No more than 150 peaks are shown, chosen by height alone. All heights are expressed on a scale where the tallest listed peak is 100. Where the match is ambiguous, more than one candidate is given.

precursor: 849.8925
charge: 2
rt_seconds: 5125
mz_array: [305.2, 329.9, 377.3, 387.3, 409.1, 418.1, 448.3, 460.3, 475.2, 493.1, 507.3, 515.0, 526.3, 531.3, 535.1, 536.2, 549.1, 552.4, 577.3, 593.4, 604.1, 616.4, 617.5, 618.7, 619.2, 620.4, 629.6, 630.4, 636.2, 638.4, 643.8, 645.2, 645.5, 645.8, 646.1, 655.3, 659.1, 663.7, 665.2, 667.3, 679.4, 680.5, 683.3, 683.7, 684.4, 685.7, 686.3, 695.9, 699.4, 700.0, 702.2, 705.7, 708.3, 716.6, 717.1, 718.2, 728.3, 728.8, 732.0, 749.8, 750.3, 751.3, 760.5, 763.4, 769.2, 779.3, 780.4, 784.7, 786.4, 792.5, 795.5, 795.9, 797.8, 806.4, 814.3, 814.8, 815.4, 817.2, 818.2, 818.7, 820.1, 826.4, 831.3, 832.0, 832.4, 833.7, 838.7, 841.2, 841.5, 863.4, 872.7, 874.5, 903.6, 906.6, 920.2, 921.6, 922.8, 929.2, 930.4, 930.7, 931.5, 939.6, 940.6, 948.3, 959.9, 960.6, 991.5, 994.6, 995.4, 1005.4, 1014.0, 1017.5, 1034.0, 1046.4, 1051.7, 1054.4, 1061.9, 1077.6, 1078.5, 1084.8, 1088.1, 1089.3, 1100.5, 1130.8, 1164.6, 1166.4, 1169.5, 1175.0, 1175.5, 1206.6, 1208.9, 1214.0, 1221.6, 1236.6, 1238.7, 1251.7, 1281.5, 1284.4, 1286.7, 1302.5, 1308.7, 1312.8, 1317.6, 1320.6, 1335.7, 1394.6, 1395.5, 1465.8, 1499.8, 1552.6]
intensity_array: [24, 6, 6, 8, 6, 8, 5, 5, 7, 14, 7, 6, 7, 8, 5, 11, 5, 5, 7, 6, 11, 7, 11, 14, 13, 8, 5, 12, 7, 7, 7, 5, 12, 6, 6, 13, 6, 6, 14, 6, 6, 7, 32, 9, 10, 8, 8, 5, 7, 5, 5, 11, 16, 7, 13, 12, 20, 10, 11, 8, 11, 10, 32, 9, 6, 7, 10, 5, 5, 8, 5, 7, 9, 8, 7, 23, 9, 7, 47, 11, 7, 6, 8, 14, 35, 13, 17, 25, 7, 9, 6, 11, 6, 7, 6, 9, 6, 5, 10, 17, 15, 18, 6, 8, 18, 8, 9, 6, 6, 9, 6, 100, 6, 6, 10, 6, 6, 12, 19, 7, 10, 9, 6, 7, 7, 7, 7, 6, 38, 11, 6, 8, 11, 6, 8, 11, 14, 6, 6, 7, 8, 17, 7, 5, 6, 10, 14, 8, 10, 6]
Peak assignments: 305.2 y3 +ASK; 418.1 y4 +L; 531.3 y5 +L; 645.5 y6 +N; 760.5 y7 +D; 930.7 y9 +GI; 1077.6 y10 +M[+15.9949]; 1206.6 y11 +E; 1335.7 y12 +E; 493.1 b4; 769.2 b6 +EM[+15.9949]; 826.4 b7 +G; 939.6 b8 +I; 1054.4 b9 +D; 1281.5 b11 +NL; 1394.6 b12 +L; 1465.8 b13 +A; 1317.6 y12-H2O; 475.2 b4-H2O; 604.1 y11²⁺ or b5-H2O; 841.2 prec-H2O²⁺; 940.6 b8+i
Potential peptides: {"AEYEEM[+15.9949]GIDNLLASK": "near certain"}
PTMs: oxidation on M6
Theoretical neutral mass: 1697.7818 Da
Cleavages seen: 11 of 14
Protein match: Actin-related protein 2 (AB1Y20_006427, A0AB34J371)
Protein positions: 372-386
Neutral mass: 1697.770 Da

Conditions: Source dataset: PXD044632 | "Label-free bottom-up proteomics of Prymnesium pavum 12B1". The origin of the sample is Prymnesium parvum. Conditions of this sample: strain: 12B1; material: lyophilized cell pellet; extract: tryptic peptides (urea/SDS lysate). Digested with trypsin. Setup: Orbitrap Fusion, CID. Fragment m/z values are accurate only to about 0.5.